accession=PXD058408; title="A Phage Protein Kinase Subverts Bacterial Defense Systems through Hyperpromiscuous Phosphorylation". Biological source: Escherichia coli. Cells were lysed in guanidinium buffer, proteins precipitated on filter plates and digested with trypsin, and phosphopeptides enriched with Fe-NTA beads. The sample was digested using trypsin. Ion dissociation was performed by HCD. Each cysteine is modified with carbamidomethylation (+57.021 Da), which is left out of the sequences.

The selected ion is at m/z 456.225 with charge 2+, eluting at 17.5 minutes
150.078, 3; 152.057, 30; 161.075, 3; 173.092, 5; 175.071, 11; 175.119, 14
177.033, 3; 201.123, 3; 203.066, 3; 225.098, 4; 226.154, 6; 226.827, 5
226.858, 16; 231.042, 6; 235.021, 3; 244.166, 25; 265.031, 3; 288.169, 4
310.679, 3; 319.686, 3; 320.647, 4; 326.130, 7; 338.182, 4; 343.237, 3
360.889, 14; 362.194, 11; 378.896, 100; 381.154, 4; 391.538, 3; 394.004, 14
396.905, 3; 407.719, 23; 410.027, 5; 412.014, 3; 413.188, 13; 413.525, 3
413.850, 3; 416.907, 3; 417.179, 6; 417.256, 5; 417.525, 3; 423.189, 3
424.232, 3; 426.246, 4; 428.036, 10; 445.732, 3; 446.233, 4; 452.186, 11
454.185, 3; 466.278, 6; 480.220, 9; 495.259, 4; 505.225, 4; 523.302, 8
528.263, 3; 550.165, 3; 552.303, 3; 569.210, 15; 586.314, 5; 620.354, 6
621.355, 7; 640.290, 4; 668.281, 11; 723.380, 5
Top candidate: GMHQDVPK
Posterior probability: 0.95
Alternatives: none
Mods: none; Elemental formula: C38H62N12O12S; Share of listed intensity explained: 18%; Backbone bonds with an ion: 5 of 7; From protein: Peptidyl-prolyl cis-trans isomerase B (ppiB, P23869); Position in protein: 145-152; Measured neutral mass: 910.435 Da; Termini: one end was not made by the enzyme; Order taken from the database: G1-M2, P7-K8
Marked peaks: 161.08 [a2], 226.15 [y2-H2O], 244.17 [y2], 326.13 [b3], 343.24 [y3], 362.19 [y6²⁺], 454.19 [b4], 569.21 [b5], 586.31 [y5], 640.29 [a6], 668.28 [b6], 723.38 [y6]